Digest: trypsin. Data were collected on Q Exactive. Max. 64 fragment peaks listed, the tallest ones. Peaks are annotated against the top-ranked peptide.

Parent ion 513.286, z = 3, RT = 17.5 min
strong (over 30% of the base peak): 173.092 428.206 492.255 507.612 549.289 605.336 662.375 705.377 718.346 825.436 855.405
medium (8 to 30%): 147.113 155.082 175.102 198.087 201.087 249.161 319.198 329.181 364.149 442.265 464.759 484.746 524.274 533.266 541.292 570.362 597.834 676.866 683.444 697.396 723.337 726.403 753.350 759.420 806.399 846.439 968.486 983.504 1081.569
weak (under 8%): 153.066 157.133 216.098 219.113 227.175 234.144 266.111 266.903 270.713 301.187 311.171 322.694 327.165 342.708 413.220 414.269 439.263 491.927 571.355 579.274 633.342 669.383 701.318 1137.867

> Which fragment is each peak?
533.27 y4, 718.35 y6, 855.41 y7, 428.21 y7 2+, 968.49 y8, 484.75 y8 2+, 1081.57 y9, 541.29 y9 2+, 597.83 y10 2+, 633.34 y11 2+, 676.87 y12 2+, 705.38 y13 2+, 570.36 b6, 683.44 b7, 439.26 b9 2+, 701.32 y6-NH3, 327.17 b4-NH3, 507.61 precursor-NH3 3+, 198.09 int GSA-H2O, 216.10 int GSA, 227.18 int IL, 329.18 int GSAI

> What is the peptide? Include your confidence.
KGSAILIHGQEQTR (confidence 99%)

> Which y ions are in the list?
y4, y6, y7, y8, y9, y10, y11, y12 and y13.

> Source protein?
RNA helicase (AT9943_LOCUS11748, A0A5S9XEJ1), residues 457 to 470; number of other genes with the same peptide: 1.

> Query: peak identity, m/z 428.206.
The signal at m/z 428.206 is annotated y7 2+: the last 7 residues (HGQEQTR), charge 2+.